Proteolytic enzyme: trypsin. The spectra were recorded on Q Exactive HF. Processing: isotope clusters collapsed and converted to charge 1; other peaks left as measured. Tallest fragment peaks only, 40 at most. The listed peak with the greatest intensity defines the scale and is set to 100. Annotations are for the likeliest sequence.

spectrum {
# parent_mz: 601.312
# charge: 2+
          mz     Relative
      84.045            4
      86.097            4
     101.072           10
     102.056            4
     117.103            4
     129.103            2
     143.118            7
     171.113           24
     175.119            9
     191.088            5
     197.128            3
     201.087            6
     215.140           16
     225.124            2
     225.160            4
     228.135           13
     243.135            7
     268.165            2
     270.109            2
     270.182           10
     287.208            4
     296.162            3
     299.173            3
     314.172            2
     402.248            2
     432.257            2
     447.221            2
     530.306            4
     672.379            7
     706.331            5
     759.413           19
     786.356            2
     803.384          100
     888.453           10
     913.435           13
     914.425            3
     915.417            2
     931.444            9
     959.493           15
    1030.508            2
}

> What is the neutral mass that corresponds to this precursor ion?
1200.609 Da, found by subtracting 1.00728 from the m/z and multiplying the difference by 2.

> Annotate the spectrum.
175.119 y1, 402.248 y3, 530.306 y4, 672.379 y6, 759.413 y7, 888.453 y8, 959.493 y9, 243.135 b2, 314.172 b3, 225.124 b2-H2O, 296.162 b3-H2O, 102.056 a1, 215.140 a2, 84.045 immonium E-H2O, 86.097 immonium L/I, 101.072 immonium Q

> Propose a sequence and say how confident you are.
ELAESAAQQVR
ID confidence: 99%

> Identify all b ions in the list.
b2 and b3.

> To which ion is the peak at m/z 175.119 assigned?
For m/z 175.119, the assignment is y1: the last residue (R), charge 1+.

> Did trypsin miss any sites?
No missed sites.